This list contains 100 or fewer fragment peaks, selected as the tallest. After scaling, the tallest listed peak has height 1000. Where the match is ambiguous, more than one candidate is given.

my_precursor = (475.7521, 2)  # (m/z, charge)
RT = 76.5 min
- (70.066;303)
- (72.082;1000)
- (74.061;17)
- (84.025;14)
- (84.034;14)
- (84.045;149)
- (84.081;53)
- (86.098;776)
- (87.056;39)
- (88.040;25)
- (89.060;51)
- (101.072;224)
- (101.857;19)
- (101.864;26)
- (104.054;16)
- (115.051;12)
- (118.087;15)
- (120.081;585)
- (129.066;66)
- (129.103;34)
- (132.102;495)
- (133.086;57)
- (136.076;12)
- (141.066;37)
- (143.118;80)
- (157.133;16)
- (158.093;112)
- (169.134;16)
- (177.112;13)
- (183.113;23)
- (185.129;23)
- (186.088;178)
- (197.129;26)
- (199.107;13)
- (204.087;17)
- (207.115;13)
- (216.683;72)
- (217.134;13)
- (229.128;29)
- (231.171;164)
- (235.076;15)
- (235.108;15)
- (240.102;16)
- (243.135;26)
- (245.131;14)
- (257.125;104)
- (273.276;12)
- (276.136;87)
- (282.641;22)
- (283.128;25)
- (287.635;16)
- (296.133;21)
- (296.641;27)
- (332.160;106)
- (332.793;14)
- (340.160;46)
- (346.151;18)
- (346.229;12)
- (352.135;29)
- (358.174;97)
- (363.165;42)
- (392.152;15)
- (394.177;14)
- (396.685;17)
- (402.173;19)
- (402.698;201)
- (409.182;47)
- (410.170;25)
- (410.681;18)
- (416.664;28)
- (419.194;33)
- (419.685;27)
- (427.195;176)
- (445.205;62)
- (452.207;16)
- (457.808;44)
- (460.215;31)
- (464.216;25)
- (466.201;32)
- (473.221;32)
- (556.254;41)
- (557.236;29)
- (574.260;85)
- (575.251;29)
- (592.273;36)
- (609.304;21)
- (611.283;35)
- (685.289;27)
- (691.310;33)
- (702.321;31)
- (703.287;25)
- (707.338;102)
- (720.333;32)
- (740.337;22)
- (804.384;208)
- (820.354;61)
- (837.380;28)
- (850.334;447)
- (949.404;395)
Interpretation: NAATSFQVL [99%]
Mods: none
Precursor mass error: +2.9 ppm
Backbone bonds with an ion: 7 of 8
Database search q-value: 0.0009
Measured neutral mass: 949.490 Da
Residues whose order the peaks leave open: N1-A2
Fragment assignments: [(72.082, "imm V"), (74.061, "imm T"), (84.045, "imm Q-NH3"), (86.098, "imm L/I"), (87.056, "a1"), (101.072, "imm Q"), (120.081, "imm F"), (132.102, "y1"), (158.093, "a2"), (186.088, "b2"), (207.115, "internal SF-CO"), (229.128, "a3"), (231.171, "y2"), (235.108, "internal SF"), (240.102, "b3-NH3"), (257.125, "b3"), (276.136, "internal FQ"), (340.160, "b4-H2O"), (358.174, "b4"), (363.165, "internal SFQ"), (427.195, "b5-H2O"), (445.205, "b5"), (464.216, "internal TSFQ"), (574.260, "b6-H2O"), (575.251, "b6-NH3"), (592.273, "b6"), (702.321, "b7-H2O"), (720.333, "b7")]

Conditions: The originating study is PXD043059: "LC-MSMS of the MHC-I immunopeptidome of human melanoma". The biological source of the sample is Homo sapiens. Recorded for this sample: extract: MHC class I immunoprecipitated peptides. The peptides were measured without protease digestion. Spectra from orbitrap.